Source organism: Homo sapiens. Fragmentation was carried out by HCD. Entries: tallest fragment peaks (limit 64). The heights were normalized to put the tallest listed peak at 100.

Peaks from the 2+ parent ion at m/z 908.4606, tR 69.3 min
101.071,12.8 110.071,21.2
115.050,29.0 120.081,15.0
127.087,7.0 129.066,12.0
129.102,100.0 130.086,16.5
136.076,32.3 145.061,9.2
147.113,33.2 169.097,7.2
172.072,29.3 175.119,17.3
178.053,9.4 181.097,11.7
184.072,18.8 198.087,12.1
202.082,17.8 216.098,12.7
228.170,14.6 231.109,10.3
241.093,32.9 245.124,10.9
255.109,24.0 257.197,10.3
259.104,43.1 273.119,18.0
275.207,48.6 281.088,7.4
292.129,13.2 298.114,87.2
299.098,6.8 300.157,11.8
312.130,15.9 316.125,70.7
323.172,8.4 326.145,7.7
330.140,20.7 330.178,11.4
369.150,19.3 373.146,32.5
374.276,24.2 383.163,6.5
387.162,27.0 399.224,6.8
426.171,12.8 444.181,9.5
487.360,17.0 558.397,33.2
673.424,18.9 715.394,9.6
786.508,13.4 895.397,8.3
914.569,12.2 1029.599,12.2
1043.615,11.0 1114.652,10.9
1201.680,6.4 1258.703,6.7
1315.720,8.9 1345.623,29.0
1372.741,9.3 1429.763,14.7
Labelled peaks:
mz,ion
147.113,y1 +K
275.207,y2 +K
374.276,y3 +V
487.360,y4 +L
558.397,y5 +A
673.424,y6 +D
786.508,y7 +L
914.569,y8 +Q
1043.615,y9 +E
1114.652,y10 +A
1201.680,y11 +S
1258.703,y12 +G
1315.720,y13 +G
1372.741,y14 +G
1429.763,y15 +G
115.050,b1 +(+43.01)-A
172.072,b2 +G
259.104,b3 +S
316.125,b4 +G
387.162,b5 +A
444.181,b6 +G
129.102,y1-H2O
130.086,y1-NH3
257.197,y2-H2O
241.093,b3-H2O
298.114,b4-H2O
369.150,b5-H2O
426.171,b6-H2O
231.109,a3
129.066,GA internal
145.061,GS internal
184.072,GSG-H2O internal
198.087,SGA-H2O internal
202.082,GSG internal
216.098,SGA internal
228.170,VK internal
273.119,GSGA internal
300.157,LDA internal
399.224,DALV internal
101.071,imm(Q)
Proposed peptides:
* (+43.01)-AGSGAGGGGSAEQLDALVKK	near certain
Modifications: carbamylation on the N-terminus
Formula: C74H126N24O29
Calculated monoisotopic mass: 1814.9123 Da
Cleavages seen: 19 of 19
Protein match: Glutaredoxin-related protein 5, mitochondrial (GLRX5, Q86SX6)
Taxon: Homo sapiens
Neutral mass: 1814.907 Da
Residues the ladder does not order: none